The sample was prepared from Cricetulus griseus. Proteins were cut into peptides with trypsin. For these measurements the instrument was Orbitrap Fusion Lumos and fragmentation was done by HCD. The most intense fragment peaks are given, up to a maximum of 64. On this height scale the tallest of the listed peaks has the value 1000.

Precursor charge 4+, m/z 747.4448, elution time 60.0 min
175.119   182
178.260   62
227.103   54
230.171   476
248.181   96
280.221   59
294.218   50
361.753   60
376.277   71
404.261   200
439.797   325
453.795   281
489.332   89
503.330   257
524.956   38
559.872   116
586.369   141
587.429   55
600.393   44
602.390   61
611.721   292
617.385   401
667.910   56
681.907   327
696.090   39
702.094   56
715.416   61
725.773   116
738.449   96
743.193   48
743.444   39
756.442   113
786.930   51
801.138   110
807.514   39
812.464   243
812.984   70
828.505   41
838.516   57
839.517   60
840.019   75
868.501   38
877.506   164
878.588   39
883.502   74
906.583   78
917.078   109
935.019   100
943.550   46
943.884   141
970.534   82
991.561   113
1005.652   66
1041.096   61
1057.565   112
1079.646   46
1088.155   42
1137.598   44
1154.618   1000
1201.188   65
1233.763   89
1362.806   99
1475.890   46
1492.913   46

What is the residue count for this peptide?
Number of residues: 21.

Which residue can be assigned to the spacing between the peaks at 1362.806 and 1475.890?
The separation is 113.084, consistent with leucine or isoleucine (L/I) at residue mass 113.084.

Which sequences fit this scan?
[TMT6plex]-K[TMT6plex]YGVVLDEIK[TMT6plex]PSSAPELQAVR
ID confidence: secure

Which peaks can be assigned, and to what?
1154.618 (y11), 230.171 (whole tag), 617.385 (b7²⁺), 681.907 (b8²⁺), 611.721 (b10³⁺), 453.795 (b4²⁺), 503.330 (b5²⁺), 812.464 (y7), 404.261 (b3²⁺), 175.119 (y1), 877.506 (y14²⁺), 586.369 (y5), 559.872 (b6²⁺), 725.773 (b14³⁺), 991.561 (y16²⁺), 756.442 (y12²⁺), 1057.565 (y10), 801.138 (b16³⁺), 917.078 (b10²⁺), 935.019 (y15²⁺), 1362.806 (b8), 738.449 (b9²⁺), 1233.763 (b7), 970.534 (y9), 906.583 (b4), 883.502 (y8), 812.984 (y13²⁺), 1005.652 (b5), 715.416 (y6), 1041.096 (y17²⁺), 702.094 (b13³⁺), 587.429 (b1), 227.103 (internal PE), 294.218 (b1²⁺), 743.193 (precursor-NH3⁴⁺), 1079.646 (b14-NH3²⁺), 1475.890 (b9), 600.393 (internal EIK[TMT6plex]), 1137.598 (y11-NH3), 1088.155 (b14²⁺), 807.514 (b3), 743.444 (precursor-NH3⁴⁺ 13C), 878.588 (a4), 868.501 (y14-H2O²⁺)

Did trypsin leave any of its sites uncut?
Cleavage did not occur after K1; the total is 1.